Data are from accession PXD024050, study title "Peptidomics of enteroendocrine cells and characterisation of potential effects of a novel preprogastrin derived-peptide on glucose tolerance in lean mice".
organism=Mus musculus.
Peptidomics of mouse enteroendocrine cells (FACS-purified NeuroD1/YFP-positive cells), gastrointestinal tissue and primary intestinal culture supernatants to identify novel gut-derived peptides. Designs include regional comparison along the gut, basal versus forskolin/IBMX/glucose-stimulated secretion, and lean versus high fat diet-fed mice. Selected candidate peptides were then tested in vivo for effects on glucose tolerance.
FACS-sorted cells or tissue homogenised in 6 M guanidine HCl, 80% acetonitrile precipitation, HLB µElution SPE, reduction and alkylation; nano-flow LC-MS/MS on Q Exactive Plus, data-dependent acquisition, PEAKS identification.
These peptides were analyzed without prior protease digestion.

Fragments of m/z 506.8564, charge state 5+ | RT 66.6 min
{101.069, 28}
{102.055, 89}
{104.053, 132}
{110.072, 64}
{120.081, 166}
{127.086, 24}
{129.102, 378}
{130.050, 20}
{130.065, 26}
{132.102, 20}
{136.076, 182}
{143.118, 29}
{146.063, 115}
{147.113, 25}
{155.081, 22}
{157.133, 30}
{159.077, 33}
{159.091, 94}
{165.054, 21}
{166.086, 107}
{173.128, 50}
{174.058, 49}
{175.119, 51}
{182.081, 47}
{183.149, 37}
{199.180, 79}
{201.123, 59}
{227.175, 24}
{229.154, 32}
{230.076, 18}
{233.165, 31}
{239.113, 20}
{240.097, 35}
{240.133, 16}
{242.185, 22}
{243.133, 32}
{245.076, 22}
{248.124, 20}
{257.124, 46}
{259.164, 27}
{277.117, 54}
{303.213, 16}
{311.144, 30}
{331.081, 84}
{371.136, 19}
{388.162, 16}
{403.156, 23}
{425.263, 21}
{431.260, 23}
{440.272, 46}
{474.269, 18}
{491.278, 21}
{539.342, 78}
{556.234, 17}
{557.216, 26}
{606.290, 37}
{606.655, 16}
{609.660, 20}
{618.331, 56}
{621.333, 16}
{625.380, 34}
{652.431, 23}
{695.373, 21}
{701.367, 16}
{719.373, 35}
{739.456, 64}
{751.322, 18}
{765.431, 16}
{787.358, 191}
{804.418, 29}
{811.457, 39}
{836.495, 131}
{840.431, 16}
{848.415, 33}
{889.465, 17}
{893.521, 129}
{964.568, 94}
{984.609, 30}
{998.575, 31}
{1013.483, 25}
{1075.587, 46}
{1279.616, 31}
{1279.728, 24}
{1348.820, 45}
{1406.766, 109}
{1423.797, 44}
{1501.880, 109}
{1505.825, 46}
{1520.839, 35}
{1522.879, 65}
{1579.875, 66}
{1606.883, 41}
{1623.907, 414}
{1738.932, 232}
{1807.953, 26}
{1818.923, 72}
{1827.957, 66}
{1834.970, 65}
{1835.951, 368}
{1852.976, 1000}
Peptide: QQMWISKQEYDEAGPSIVHRK
Estimated confidence: 99%
Other possibilities: none in contention
Calculated monoisotopic mass: 2529.2434 Da
Precursor error: +0.9 ppm
Matched intensity: 25%
Order taken from the database: W4-E12, G14-P15
Annotation:
m/z 102.055: E immonium
m/z 104.053: M immonium
m/z 110.072: H immonium
m/z 129.102: y1-H2O+
m/z 136.076: Y immonium
m/z 147.113: y1+
m/z 159.091: W immonium
m/z 239.113: b2-H2O+
m/z 240.097: b2-NH3+
m/z 257.124: b2+
m/z 303.213: y2+
m/z 371.136: b3-NH3+
m/z 388.162: b3+
m/z 440.272: y3+
m/z 474.269: y9-NH3++
m/z 539.342: y4+
m/z 556.234: b4-H2O+
m/z 557.216: b4-NH3+
m/z 652.431: y5+
m/z 739.456: y6+
m/z 893.521: y8+
m/z 964.568: y9+
m/z 1013.483: b8-NH3+
m/z 1075.587: y10-H2O+